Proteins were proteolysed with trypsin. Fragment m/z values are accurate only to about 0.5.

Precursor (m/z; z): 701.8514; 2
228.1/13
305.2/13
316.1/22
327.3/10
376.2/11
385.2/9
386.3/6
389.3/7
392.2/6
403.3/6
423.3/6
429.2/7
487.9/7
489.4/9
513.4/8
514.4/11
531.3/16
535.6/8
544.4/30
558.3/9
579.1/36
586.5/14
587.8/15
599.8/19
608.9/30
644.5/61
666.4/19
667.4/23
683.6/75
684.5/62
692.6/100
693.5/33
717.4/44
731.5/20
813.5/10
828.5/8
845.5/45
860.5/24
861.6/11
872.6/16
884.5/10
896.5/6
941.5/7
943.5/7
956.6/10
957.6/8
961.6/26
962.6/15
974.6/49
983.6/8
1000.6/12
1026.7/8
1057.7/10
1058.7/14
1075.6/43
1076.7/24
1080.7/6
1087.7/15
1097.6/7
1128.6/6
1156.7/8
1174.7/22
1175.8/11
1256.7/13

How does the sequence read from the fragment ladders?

In neutral form, the 2+ precursor at m/z 701.8514 has a mass of 1401.688 Da.

Series: y; read from: C-terminus; start: water plus a proton (19.018):
y? 403.3: +384.3 = an unresolved gap
y? 531.3: +128.0 = K/Q
y? 717.4: +186.1 = W
y? 845.5: +128.1 = K/Q
y? 974.6: +129.1 = E
y? 1087.7: +113.1 = L/I
Spacing between the final y ion and MH+: 315.0 = perhaps E + W (order unknown)

b ions in order from the N-terminus, measured from a proton (1.007):
b? 316.1: +315.1 = perhaps E + W (order unknown)
b? 429.2: +113.1 = L/I
b? 558.3: +129.1 = E
b? 872.6: +314.3 = perhaps K/Q + W (order unknown)
b? 1000.6: +128.0 = K/Q
b? 1128.6: +128.0 = K/Q
b? 1256.7: +128.1 = K/Q
The whole peptide (MH+ - H2O) lies 128.0 above the last b ion, matching K/Q

Reading, N- to C-terminus: (315.1 Da)LE(K/Q)W(K/Q)(K/Q)(K/Q)(K/Q) (unresolved stretches are given as masses). I and L are not distinguished.

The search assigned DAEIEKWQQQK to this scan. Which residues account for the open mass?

315.1 Da is DAE, whose residues add up to 315.107.
Peptide mass: 1401.689 Da (calculated).

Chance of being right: 99%
Marked peaks: y3 +QQK at 403.3, y4 +Q at 531.3, y5 +W at 717.4, y6 +K at 845.5, y6²⁺ at 423.3, y7 +E at 974.6, y7²⁺ at 487.9, y8 +I at 1087.7, y8²⁺ at 544.4, y9²⁺ +E at 608.9, y10²⁺ +A at 644.5, b3 +DAE at 316.1, b4 +I at 429.2, b5 +E at 558.3, b7 +KW at 872.6, b8 +Q at 1000.6, b9 +Q at 1128.6, b10 +Q at 1256.7, y3-H2O at 385.2, y4-H2O at 513.4, y4-NH3 at 514.4, y6-NH3 at 828.5, y7-H2O at 956.6, precursor-H2O²⁺ at 692.6